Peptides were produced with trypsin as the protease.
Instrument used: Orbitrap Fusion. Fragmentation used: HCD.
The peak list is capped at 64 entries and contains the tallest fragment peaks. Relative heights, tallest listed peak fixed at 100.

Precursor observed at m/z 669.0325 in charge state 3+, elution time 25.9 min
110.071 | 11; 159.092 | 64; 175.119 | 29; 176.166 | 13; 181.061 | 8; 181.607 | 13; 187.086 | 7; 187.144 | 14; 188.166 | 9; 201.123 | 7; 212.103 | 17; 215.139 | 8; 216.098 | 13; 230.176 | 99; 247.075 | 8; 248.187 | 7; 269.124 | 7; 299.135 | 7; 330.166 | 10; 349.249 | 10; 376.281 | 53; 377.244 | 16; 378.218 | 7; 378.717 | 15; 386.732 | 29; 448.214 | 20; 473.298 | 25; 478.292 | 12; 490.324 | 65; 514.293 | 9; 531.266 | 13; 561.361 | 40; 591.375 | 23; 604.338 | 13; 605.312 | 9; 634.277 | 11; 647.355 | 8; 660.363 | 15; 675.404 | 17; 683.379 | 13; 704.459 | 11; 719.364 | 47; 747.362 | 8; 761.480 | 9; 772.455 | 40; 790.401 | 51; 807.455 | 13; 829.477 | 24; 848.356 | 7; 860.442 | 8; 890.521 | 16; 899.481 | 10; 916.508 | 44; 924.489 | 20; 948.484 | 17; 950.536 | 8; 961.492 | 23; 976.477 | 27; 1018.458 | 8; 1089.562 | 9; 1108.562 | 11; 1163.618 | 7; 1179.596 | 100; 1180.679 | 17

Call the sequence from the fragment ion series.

Charge 3+ and m/z 669.0325 put the neutral mass of the precursor at 2004.076 Da.

y series, read from the C-terminus, starting from water plus a proton (19.018):
y1 376.281: +357.263 = K(+229.16)
y2 490.324: +114.043 = N
y3 561.361: +71.037 = A
y4 675.404: +114.043 = N
y5 772.455: +97.051 = P
y6 829.477: +57.022 = G
y7 916.508: +87.031 = S
Going from the last y ion to the whole peptide (MH+): 1088.57 = residues not identified by this step

Reading from the N-terminal end, the b series starts at a proton (1.007):
b2 473.298: +472.291 = maybe D + K(+229.16); order not shown
b3 604.338: +131.040 = M
b4 719.364: +115.026 = D
b5 790.401: +71.037 = A
b6 976.477: +186.076 = W
b7 1089.562: +113.085 = L/I

These singly charged ions give only part of the sequence: [472.291 Da]MDAWLSGPNANK[TMT6plex]. I and L are not distinguished.

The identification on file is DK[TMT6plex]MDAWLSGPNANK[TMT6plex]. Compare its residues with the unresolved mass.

472.291 = DK[TMT6plex] (calculated 472.285)
Total: 2004.050 Da calculated, 2004.076 Da from the precursor.

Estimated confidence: confident
Peaks accounted for: [(159.092, "imm(W)"), (201.123, "internal-LS"), (212.103, "internal-PN"), (247.075, "internal-MD"), (269.124, "internal-GPN"), (376.281, "y1"), (378.218, "y5-NH3²⁺"), (386.732, "y5²⁺"), (473.298, "b2"), (490.324, "y2"), (561.361, "y3"), (604.338, "b3"), (675.404, "y4"), (719.364, "b4"), (772.455, "y5"), (790.401, "b5"), (829.477, "y6"), (899.481, "y7-NH3"), (916.508, "y7"), (948.484, "a6"), (976.477, "b6"), (1089.562, "b7")]